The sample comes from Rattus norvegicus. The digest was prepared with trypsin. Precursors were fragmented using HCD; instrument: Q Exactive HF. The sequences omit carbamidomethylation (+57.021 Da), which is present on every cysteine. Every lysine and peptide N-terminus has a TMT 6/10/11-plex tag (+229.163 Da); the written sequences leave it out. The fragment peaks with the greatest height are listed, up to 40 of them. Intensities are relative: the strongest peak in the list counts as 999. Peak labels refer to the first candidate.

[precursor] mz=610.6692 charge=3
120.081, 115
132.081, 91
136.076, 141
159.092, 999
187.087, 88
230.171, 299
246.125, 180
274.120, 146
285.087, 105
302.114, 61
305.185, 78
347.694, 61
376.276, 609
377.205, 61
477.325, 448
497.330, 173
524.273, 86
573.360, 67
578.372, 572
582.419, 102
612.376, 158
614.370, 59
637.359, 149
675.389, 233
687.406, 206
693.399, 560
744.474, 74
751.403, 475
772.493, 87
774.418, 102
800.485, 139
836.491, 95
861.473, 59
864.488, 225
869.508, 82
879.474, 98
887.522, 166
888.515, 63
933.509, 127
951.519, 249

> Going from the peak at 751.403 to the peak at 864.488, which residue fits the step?
The gap comes to 113.085. The residue that fits is leucine or isoleucine (L/I), residue mass 113.084.

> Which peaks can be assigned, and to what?
376.28: y1; 477.33: y2; 578.37: y3; 693.40: y4; 879.47: y5; 377.21: b1; 524.27: b2; 637.36: b3; 751.40: b5; 864.49: b6; 951.52: b7; 675.39: y4-18; 861.47: y5-18; 573.36: b3-64; 687.41: b5-64; 800.49: b6-64; 887.52: b7-64; 933.51: b7-18; 836.49: a6; 246.13: int SW-28; 274.12: int SW; 302.11: int WD; 120.08: immonium F; 159.09: immonium W; 230.17: intact tag

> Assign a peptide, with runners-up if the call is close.
M[+15.9949]FIGGLSWDTTK (99%)

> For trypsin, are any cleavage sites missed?
No missed sites.

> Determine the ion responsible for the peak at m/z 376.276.
The ion at m/z 376.276 is y1, corresponding to the last residue (K), charge 1+.

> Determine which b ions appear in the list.
b1, b2, b3, b5, b6 and b7.

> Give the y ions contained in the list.
y1, y2, y3, y4 and y5.